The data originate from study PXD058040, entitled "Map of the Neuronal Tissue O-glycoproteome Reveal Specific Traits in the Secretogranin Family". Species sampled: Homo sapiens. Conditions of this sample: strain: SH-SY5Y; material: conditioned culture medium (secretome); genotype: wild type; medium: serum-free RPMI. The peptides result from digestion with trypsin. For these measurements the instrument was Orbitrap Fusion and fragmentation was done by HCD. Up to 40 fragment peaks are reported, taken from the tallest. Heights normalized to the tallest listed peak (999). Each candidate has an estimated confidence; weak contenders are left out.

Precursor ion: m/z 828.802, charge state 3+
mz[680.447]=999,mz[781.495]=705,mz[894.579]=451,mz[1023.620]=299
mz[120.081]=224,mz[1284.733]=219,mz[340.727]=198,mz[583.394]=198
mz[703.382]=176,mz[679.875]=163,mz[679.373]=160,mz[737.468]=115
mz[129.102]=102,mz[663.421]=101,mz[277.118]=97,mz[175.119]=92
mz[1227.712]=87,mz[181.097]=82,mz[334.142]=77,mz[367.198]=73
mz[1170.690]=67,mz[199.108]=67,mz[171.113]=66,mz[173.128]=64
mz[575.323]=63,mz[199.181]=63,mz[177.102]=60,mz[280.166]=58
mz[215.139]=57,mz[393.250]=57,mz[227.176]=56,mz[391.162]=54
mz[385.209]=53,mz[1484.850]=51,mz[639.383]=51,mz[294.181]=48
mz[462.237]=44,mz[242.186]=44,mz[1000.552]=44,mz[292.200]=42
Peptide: LKM(ox)SVQPTVSLGGFEITPPVVLR
Assignment confidence: 0.99
PTMs: oxidation on M3; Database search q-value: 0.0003; Protein's organism: Homo sapiens; Measured neutral mass: 2483.384 Da; Order not shown by the fragments: L1-K2, M3-V5, P7-V9, S10-L11, P19-L22
Identified fragments: y6 (680.447), y7 (781.495), y8 (894.579), y9 (1023.620), imm F (120.081), y12 (1284.733), y6++ (340.727), y5 (583.394), b6 (703.382), y6-NH3 (663.421), int(FE) (277.118), y1 (175.119), y11 (1227.712), int(PT-H2O) (181.097), int(M(ox)SV) (334.142), y10 (1170.690), int(PT) (199.108), int(LG) (171.113), b5 (575.323), int(IT) (215.139), int(PPVV) (393.250), int(GGFE) (391.162), int(PTVS) (385.209), y14 (1484.850), b6-CH4SO (639.383), int(PPV) (294.181), int(KM(ox)SV) (462.237), b2 (242.186), b9 (1000.552), y5++ (292.200)